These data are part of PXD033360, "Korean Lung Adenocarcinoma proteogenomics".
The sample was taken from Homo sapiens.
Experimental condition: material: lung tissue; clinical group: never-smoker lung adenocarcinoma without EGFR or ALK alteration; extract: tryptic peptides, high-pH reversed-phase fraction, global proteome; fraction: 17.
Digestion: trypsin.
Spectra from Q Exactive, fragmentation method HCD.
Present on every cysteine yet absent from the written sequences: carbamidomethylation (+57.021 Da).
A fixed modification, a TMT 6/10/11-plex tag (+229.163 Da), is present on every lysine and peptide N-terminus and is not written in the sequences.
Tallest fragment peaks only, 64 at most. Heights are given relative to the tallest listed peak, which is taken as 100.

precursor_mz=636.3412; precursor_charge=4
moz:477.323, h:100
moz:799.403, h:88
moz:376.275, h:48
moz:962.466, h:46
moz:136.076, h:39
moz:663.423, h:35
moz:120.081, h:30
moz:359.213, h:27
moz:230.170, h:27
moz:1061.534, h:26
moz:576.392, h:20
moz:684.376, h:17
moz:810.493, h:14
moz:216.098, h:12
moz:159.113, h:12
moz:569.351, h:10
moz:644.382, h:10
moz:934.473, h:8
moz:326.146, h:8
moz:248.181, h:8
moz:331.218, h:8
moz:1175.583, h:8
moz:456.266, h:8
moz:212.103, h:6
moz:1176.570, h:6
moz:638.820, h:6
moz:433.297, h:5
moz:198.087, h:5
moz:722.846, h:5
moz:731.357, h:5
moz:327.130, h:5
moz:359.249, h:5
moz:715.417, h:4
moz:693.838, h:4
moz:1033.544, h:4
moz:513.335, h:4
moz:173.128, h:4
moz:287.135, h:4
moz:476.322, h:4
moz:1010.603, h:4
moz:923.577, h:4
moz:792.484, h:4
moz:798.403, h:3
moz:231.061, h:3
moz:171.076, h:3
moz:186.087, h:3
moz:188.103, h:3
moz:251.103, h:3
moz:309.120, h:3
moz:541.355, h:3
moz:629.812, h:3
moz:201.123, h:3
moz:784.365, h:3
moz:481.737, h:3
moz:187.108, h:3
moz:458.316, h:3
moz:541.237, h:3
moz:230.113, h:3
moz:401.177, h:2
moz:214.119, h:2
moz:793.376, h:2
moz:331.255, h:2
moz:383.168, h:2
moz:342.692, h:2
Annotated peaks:
  376.28 y1 +K
  477.32 y2 +T
  576.39 y3 +V
  663.42 y4 +S
  810.49 y5 +F
  923.58 y6 +L
  1010.60 y7 +S
  359.21 b1 +E
  456.27 b2 +P
  569.35 b3 +L
  684.38 b4 +D
  799.40 b5 +D
  962.47 b6 +Y
  1061.53 b7 +V
  1175.58 b8 +N
  359.25 y1-NH3
  792.48 y5-H2O
  331.22 a1
  541.36 a3
  934.47 a6
  1033.54 a7
  159.11 int SV-CO
  173.13 int SL-CO
  186.09 int QG
  187.11 int SV
  188.10 int NT-CO
  198.09 int NT-H2O
  201.12 int SL
  212.10 int TQ-H2O
  214.12 int VN
  216.10 int NT
  230.11 int TQ
  231.06 int DD
  287.14 int TQG
  401.18 int NTQG
  120.08 Imm-F
  136.08 Imm-Y
  230.17 cleaved tag
Best match: EPLDDYVNTQGASLFSVTK [0.99]
Chemical formula: C108[13C]8H182N24[15N]2O37 | Monoisotopic mass: 2541.3368 Da | Precursor mass error: -0.4 ppm | Intensity explained: 86% | Bonds covered: 15 of 18 | Source protein: Plasminogen (PLG, P00747) | Residues whose order the peaks leave open: T9-A12